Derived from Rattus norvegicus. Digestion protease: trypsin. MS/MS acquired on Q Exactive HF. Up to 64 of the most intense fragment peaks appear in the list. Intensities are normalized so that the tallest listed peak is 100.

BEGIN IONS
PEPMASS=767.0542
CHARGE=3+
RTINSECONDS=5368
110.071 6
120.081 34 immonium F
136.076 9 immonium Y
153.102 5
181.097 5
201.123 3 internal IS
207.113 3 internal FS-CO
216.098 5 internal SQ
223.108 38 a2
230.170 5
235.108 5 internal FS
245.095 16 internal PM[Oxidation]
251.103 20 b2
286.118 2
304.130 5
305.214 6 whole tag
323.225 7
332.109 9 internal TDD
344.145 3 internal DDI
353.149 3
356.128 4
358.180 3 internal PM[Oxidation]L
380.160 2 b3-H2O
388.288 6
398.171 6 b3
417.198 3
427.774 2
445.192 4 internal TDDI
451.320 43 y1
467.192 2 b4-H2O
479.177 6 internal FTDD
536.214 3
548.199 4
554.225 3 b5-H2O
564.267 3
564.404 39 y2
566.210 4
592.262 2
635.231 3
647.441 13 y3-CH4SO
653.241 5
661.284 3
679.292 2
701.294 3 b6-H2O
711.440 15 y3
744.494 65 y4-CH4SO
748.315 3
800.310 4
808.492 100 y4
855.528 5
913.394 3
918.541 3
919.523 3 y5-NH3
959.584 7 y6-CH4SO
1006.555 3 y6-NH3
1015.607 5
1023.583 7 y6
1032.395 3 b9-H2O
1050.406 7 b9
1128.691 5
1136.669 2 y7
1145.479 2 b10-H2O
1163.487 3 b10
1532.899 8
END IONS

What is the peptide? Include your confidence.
{"SYFSSFTDDIISQPM[Oxidation]LK[TMTpro]": "98%"}